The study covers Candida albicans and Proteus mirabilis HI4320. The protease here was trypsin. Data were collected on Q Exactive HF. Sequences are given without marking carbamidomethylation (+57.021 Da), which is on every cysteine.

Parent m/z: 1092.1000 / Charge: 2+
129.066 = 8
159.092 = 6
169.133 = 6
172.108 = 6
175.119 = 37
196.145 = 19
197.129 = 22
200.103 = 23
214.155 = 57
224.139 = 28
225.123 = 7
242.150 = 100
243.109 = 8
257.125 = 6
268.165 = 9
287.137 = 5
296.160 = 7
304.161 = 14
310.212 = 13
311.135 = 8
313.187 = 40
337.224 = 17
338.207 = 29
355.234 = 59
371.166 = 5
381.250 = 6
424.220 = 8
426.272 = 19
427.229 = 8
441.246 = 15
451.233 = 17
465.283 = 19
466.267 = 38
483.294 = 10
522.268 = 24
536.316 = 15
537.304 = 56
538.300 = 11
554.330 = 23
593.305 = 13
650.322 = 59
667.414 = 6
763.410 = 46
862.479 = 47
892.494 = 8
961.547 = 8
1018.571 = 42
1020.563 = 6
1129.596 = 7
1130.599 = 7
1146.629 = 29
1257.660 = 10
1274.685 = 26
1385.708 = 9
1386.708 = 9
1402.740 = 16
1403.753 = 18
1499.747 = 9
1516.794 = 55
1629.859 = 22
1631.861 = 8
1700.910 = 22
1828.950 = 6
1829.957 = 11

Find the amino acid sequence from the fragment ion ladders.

The precursor appears at m/z 1092.1000 with charge 2+; its neutral mass is 2182.185 Da.

Take water plus a proton (19.018) as the start and read the y series from the C-terminus:
y1 175.119: +156.101 = R
y2 304.161: +129.042 = E
y3 451.233: +147.072 = F
y4 522.268: +71.035 = A
y5 593.305: +71.037 = A
y6 650.322: +57.017 = G
y7 763.410: +113.088 = L/I
y8 862.479: +99.069 = V
y9 961.547: +99.068 = V
y10 1018.571: +57.024 = G
y11 1146.629: +128.058 = Q
y12 1274.685: +128.056 = Q
y13 1402.740: +128.055 = Q
y14 1516.794: +114.054 = N
y15 1629.859: +113.065 = L/I
y16 1700.910: +71.051 = A
Step from the last y ion to MH+: 482.28 = an open gap

The b series is read from the N-terminus and starts from a proton (1.007):
b2 242.150: +241.143 = a gap that fits L/I + Q (order open)
b3 355.234: +113.084 = L/I
b4 483.294: +128.060 = Q
b5 554.330: +71.036 = A
b6 667.414: +113.084 = L/I

Putting the steps together: [241.143 Da]LQALNQQQGVVLGAAFER. This is not a full sequence. I and L are not distinguished.

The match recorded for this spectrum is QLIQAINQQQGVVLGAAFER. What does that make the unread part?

241.143: QL, 241.143 by calculation
Peptide mass: 2182.186 Da (calculated).

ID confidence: 0.99
Identified fragments:
- 129.066: internal-GA
- 172.108: internal-QA-CO
- 175.119: y1
- 200.103: internal-QA
- 214.155: a2
- 224.139: b2-H2O
- 225.123: b2-NH3
- 242.150: b2
- 243.109: internal-NQ
- 257.125: internal-QQ
- 287.137: y2-NH3
- 304.161: y2
- 313.187: internal-IQA
- 337.224: b3-H2O
- 338.207: b3-NH3
- 355.234: b3
- 371.166: internal-NQQ
- 426.272: internal-LIQA
- 427.229: internal-QAIN
- 451.233: y3
- 465.283: b4-H2O
- 466.267: b4-NH3
- 483.294: b4
- 522.268: y4
- 536.316: b5-H2O
- 537.304: b5-NH3
- 554.330: b5
- 593.305: y5
- 650.322: y6
- 667.414: b6
- 763.410: y7
- 862.479: y8
- 892.494: b8-NH3
- 961.547: y9
- 1018.571: y10
- 1129.596: y11-NH3
- 1130.599: y11-NH3 iso1
- 1146.629: y11
- 1257.660: y12-NH3
- 1274.685: y12
- 1385.708: y13-NH3
- 1386.708: y13-NH3 iso1
- 1402.740: y13
- 1403.753: b13-NH3
- 1516.794: y14
- 1629.859: y15
- 1700.910: y16